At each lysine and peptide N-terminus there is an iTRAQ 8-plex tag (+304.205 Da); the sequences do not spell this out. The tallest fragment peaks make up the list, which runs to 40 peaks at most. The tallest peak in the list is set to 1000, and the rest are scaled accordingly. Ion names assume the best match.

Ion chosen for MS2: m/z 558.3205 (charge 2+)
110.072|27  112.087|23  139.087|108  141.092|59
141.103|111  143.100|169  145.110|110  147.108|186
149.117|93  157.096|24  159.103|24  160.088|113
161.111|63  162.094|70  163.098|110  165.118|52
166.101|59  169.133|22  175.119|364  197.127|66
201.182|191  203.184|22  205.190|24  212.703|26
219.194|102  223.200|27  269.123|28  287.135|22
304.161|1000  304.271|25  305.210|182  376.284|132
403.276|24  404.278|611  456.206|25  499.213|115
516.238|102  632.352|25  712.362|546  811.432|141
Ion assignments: y1 175.12; y2 304.16; y4 516.24; y6 712.36; b1 404.28; y2-NH3 287.14; y4-NH3 499.21; a1 376.28; int PV-CO 169.13; int PV 197.13; immonium R-NH3 112.09
Call: VPVPDER
Confidence in the match: highly likely
Theoretical neutral mass: 1114.6289 Da | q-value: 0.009 | Measured neutral mass: 1114.626 Da

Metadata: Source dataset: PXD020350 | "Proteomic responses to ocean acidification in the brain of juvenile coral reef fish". Organism of origin: Acanthochromis polyacanthus. Proteolysis: trypsin. What were the spectra measured on? Q Exactive HF.